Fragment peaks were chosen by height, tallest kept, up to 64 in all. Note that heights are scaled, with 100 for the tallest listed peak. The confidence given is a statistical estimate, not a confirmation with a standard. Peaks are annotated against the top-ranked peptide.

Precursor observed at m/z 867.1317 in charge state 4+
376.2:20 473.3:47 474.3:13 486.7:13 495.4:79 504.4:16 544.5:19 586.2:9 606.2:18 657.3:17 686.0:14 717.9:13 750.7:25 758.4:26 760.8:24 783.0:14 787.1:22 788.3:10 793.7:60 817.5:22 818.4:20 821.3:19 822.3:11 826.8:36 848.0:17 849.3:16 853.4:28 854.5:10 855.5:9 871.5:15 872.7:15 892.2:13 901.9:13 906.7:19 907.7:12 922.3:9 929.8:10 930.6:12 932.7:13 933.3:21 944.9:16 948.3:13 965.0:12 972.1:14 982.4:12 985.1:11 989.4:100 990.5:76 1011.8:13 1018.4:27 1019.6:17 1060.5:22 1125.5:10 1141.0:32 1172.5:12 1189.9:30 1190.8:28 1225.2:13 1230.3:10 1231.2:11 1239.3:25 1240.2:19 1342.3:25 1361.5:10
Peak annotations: 606.2: y_5, 821.3: y_7 +SQ, 892.2: y_8 +A, 989.4: y_9 +P, 495.4: y_9++, 473.3: b_2 +[+229.1629]-EN, 586.2: b_3 +L, 657.3: b_4 +A, 758.4: b_5 +T, 871.5: b_6 +L, 1018.4: b_7 +F, 1060.5: b_16++, 1239.3: b_19++ +EEV, 853.4: b_6-H2O, 1172.5: b_9-H2O, 1189.9: b_19-H3PO4++ or b_18++, 474.3: b_2 isotope, 822.3: y_7 isotope, 854.5: b_6-H2O isotope, 990.5: y_9 isotope
Peptide call: [+229.1629]-ENLATLFGDM[+15.9949]EDLT[+79.9663]DEEEVPASQSTENR (prob. 90%)
Chemical formula: C137[13C]4H223N35[15N]O61PS
Monoisotopic mass: 3464.5017 Da
Share of listed intensity explained: 44%
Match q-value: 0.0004
Protein: Protein MCM10 homolog (MCM10, Q7L590)
Position in protein: 72-99
Taxon: Homo sapiens
Measured neutral mass: 3464.498 Da

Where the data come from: The sample was sourced from Homo sapiens. Protein cleavage by trypsin. Acquired on Orbitrap Fusion Lumos with CID. Fragment m/z values are accurate only to about 0.5.